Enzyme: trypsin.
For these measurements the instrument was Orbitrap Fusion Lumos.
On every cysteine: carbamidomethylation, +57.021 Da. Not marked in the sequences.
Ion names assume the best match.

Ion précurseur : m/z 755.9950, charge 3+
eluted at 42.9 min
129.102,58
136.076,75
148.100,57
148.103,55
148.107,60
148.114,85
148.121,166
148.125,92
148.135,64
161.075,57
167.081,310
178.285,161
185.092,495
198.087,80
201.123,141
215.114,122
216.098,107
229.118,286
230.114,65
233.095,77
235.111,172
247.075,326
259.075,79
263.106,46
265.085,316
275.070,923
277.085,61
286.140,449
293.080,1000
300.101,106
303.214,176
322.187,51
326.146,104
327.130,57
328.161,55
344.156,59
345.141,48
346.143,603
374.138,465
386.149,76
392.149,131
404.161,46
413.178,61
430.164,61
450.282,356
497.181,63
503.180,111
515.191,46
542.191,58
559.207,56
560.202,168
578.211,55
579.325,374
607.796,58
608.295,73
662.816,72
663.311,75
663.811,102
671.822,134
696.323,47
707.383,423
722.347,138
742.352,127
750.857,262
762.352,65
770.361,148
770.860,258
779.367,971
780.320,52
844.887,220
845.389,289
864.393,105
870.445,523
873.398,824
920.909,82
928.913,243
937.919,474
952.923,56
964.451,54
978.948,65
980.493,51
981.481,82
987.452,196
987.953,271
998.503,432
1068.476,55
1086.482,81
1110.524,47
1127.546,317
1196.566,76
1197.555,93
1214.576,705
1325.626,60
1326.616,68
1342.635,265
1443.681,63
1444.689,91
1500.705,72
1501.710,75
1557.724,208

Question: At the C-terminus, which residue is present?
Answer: Lysine, K.

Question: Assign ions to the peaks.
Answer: 779.367 y_13++; 1214.576 y_9; 870.445 y_6; 286.140 internal-VEG; 998.503 y_7; 707.383 y_5; 579.325 y_4; 450.282 y_3; 1127.546 y_8; 1342.635 y_10; 750.857 y_12++; 770.860 y_13-NH3++; 1557.724 y_13; 303.214 y_2; 770.361 y_13-H2O++; 722.347 y_11++; 671.822 y_10++; 216.098 internal-GGT; 663.811 y_10-NH3++ iso1; 1197.555 y_9-NH3; 1444.689 y_11 iso1; 981.481 y_7-NH3; 198.087 internal-GGT-H2O; 259.075 b_2-H2O; 1196.566 y_9-H2O; 136.076 imm(Y); 1501.710 y_12 iso1; 663.311 y_10-NH3++; 608.295 y_9++ iso1; 662.816 y_10-H2O++; 1500.705 y_12; 1443.681 y_11; 277.085 b_2; 344.156 internal-GGTQ; 607.796 y_9++; 129.102 y_1-H2O; 327.130 internal-QSE-H2O; 980.493 y_7-H2O; 345.141 internal-QSE; 1110.524 y_8-NH3

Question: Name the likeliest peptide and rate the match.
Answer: EM[Oxidation]VEGM[Oxidation]GGTQSEQYQEFRK - 99%

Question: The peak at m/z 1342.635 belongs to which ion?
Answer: That peak, m/z 1342.635, is y_10: the last 10 residues (QSEQYQEFRK), charge 1+.

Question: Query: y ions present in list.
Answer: y2, y3, y4, y5, y6, y7, y8, y9, y10, y11, y12 and y13.

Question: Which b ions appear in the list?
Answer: b2.